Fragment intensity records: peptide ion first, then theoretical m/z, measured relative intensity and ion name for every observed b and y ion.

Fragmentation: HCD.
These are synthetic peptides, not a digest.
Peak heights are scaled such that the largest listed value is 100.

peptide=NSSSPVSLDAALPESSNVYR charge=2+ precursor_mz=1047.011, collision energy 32
175.12=5 "y1"
202.08=14 "b2"
289.11=2 "b3"
338.18=4 "y2"
376.15=3 "b4"
437.25=1 "y3"
473.20=2 "b5"
551.29=2 "y4"
572.27=2 "b6"
638.33=3 "y5"
659.30=1 "b7"
725.36=11 "y6"
772.38=1 "b8"
854.40=3 "y7"
859.44=2 "y16^2"
887.41=1 "b9"
951.45=100 "y8"
958.45=1 "b10"
1029.48=2 "b11"
1064.54=27 "y9"
1135.57=20 "y10"
1142.57=1 "b12"
1206.61=22 "y11"
1321.64=27 "y12"
1434.72=10 "y13"
1521.75=20 "y14"
1620.82=3 "y15"
1717.88=11 "y16"
1804.91=1 "y17"
1891.94=1 "y18"

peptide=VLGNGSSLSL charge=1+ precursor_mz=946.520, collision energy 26
384.22=28 "b4"
441.25=18 "b5"
528.28=28 "b6"
563.30=30 "y6"
615.31=36 "b7"
677.35=23 "y7"
728.39=93 "b8"
734.37=100 "y8"
815.43=83 "b9"
847.45=27 "y9"

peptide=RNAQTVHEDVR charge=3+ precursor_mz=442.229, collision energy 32
175.12=35 "y1"
274.19=100 "y2"
286.15=9 "b5^2"
328.16=26 "y5^2"
342.19=9 "b3"
389.21=16 "y3"
404.21=11 "b7^2"
470.25=25 "b4"
518.26=28 "y4"
526.25=42 "b9^2"
571.29=42 "b5"
655.32=48 "y5"
670.36=41 "b6"

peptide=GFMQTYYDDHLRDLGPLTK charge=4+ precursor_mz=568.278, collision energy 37
147.11=91 "y1"
205.10=55 "b2"
248.16=68 "y2"
458.30=21 "y4"
514.94=12 "y13^3"
515.32=19 "y5"
569.29=38 "y14^3"
575.34=63 "y10^2"
628.40=25 "y6"
632.85=44 "y11^2"
637.29=12 "b16^3"
690.37=65 "y12^2"
743.43=11 "y7"
771.90=100 "y13^2"
853.43=45 "y14^2"
903.95=20 "y15^2"
1012.61=12 "y9"
1149.67=13 "y10"